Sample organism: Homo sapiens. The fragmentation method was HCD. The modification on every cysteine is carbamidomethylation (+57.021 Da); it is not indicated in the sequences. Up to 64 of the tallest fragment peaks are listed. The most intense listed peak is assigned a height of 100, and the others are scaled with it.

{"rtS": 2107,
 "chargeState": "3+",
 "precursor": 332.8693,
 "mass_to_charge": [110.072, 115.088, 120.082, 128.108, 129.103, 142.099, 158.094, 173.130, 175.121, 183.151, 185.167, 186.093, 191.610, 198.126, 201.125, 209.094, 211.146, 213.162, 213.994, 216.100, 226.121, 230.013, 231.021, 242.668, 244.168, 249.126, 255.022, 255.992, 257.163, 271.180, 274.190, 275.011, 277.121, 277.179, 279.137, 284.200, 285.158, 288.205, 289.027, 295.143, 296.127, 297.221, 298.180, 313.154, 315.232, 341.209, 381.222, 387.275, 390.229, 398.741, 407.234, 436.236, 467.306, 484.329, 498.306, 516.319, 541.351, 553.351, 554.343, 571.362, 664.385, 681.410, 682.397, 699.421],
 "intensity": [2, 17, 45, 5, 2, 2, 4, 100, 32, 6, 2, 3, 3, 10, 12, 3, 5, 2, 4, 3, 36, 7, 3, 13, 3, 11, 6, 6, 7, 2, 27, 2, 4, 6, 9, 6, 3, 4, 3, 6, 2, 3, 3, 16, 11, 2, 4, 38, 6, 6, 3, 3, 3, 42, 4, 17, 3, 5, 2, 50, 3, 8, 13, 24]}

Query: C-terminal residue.
Arginine (R).

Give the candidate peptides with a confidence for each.
SLPQSPIVR 99%

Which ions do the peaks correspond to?
158.094 [y1-NH3], 173.130 [a2], 175.121 [y1], 183.151 [internal-LP-CO], 185.167 [internal-IV-CO], 198.126 [internal-PQ-CO], 201.125 [b2], 211.146 [internal-LP], 213.162 [internal-IV], 216.100 [internal-QS], 226.121 [internal-PQ], 242.668 [y4++], 257.163 [y2-NH3], 274.190 [y2], 277.179 [y5-H2O++], 295.143 [internal-PQS-H2O], 298.180 [b3], 313.154 [internal-PQS], 341.209 [y6-H2O++], 387.275 [y3], 390.229 [y7-NH3++], 398.741 [y7++], 467.306 [y4-NH3], 484.329 [y4], 553.351 [y5-H2O], 571.362 [y5], 681.410 [y6-H2O], 682.397 [y6-NH3], 699.421 [y6]

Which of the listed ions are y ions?
y1, y2, y3, y4, y5, y6 and y7.

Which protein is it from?
Glycosylated lysosomal membrane protein (GLMP, Q8WWB7), residues 312 to 320.

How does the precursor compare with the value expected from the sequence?
The computed m/z is 332.8661; the error is therefore +9.7 ppm.

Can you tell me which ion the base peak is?
The peak at m/z 173.130 comes from a2, that is, the first 2 residues (SL), charge 1+, minus CO.